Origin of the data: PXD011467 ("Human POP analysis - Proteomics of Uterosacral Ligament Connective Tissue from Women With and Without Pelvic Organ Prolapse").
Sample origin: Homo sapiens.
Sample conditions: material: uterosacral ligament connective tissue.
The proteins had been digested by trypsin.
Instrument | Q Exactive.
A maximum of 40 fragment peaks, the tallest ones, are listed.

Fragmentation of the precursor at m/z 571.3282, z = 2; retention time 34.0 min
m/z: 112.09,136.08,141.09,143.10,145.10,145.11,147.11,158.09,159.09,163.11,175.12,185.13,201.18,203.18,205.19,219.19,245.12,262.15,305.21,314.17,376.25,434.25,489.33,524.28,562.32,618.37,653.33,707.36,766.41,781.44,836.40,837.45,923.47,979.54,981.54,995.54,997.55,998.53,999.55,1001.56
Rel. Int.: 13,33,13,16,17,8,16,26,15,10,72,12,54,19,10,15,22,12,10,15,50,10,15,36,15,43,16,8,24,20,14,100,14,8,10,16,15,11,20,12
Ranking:
* [+304.2054]-ALEYVSR [confident]
Modified residues: an iTRAQ 8-plex tag on the N-terminus; Elemental formula: C44[13C]7H84N13[15N]O15; Theoretical neutral mass: 1140.6446 Da; Intensity explained: 46%; Bonds covered: 6 of 6; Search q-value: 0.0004; Protein's organism: Homo sapiens; Neutral mass: 1140.642 Da; Cleavage: one end was not made by the enzyme
Peak identities: 175.12 = y1, 376.25 = b1, 618.37 = b3, 524.28 = y4, 136.08 = Y immonium, 158.09 = y1-NH3, 766.41 = y6, 245.12 = y2-NH3, 781.44 = b4, 653.33 = y5, 562.32 = parent-H2O 2+, 489.33 = b2, 112.09 = R-NH3 immonium, 262.15 = y2